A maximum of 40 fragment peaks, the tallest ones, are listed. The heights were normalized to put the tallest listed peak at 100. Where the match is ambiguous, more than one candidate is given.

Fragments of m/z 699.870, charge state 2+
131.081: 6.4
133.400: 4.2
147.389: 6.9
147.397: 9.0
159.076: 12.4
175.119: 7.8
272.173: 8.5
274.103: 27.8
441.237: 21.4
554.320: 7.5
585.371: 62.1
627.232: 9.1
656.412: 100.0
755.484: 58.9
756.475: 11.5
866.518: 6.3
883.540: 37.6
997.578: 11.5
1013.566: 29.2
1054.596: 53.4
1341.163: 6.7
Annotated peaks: 131.081 a2, 159.076 b2, 175.119 y1, 274.103 b3, 554.320 y11-H2O^2+, 585.371 y5, 627.232 b7-NH3, 656.412 y6, 755.484 y7, 866.518 y8-NH3, 883.540 y8, 997.578 y9, 1054.596 y10
What it could be:
  SADAGNQVAPLVTR | 99%
Modifications: none; Bonds covered: 9 of 13; Neutral mass: 1397.725 Da; Order not shown by the fragments: S1-A2, P10-T13

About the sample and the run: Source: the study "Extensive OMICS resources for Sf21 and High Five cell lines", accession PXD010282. Organisms in this study: Spodoptera frugiperda and Trichoplusia ni. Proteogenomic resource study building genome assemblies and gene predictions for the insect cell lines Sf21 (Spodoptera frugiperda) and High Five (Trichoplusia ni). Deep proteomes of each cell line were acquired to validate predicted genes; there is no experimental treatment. The sample: strain: High Five; material: cells; extract: tryptic peptides, high pH reversed-phase prefractionated; method: MaxQuant Andromeda peak list, HCD FTMS. The protease here was trypsin. Multiply charged fragments may be listed at their singly charged m/z, since the data were charge-deconvoluted.